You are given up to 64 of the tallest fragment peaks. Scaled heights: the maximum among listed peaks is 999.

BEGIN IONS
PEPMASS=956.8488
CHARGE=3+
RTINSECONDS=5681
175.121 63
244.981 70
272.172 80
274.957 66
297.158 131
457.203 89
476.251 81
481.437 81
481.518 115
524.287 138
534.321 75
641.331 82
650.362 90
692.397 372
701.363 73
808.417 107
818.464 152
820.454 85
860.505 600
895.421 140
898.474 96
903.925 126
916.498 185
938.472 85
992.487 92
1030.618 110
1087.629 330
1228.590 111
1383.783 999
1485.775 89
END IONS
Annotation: 175.12 y1 | 650.36 y5 | 860.51 y7 | 1030.62 y9 | 1087.63 y10 | 1383.78 y13 | 692.40 y13 2+ | 476.25 b4 | 916.50 b8 | 1485.78 b14 | 898.47 b8-H2O | 297.16 QAP internal | 524.29 PAQGGL internal
First choice: SFQLQLQAPSGNTIPAQGGLPITQVFR (prob. 0.90)
Modified residues: none
Chemical formula: C129H206N36O38
Calculated mass: 2867.5294 Da
Error: -1.7 ppm
Cleavages seen: 8 of 26
Protein match: AP-1 complex subunit gamma-like 2 (Ap1g2, O88512)
Position in protein: 726-752
Organism: Mus musculus
Observed mass: 2867.525 Da
Residues whose order the peaks leave open: S1-L4, Q5-A8, P9-I14, P15-Q17, G19-L20, P21-I22, T23-F26

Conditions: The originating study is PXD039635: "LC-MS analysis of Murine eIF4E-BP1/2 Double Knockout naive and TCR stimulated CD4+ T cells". The biological source of the sample is Mus musculus. Sample details: material: CD4+ T cells. Proteins were subjected to digestion with trypsin. Data were collected on Orbitrap Fusion.